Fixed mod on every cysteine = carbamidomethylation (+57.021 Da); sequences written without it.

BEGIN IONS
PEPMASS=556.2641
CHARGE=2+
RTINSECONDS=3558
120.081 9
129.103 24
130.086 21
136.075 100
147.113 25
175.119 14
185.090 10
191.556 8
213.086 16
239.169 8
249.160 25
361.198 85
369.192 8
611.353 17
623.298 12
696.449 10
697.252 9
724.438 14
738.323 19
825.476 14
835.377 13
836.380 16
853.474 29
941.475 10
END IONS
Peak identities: 175.119 is y1 | 361.198 is y2 | 623.298 is y4 | 738.323 is y5 | 835.377 is y6 | 249.160 is a2 | 213.086 is int. PD | 120.081 is imm F | 136.075 is imm Y
Peptide call: YLPDFDWR 0.99
Molecular formula: C54H70N12O14 | Mass error: +0.2 ppm | Precursor neutral mass: 1110.514 Da | Order not shown by the fragments: Y1-L2, F5-D6

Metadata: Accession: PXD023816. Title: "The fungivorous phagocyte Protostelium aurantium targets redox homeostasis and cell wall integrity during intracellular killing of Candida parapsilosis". Species in the dataset: Lodderomyces parapsilosis and Planoprotostelium fungivorum. Digestion: trypsin. Note that the instrument was Q Exactive HF.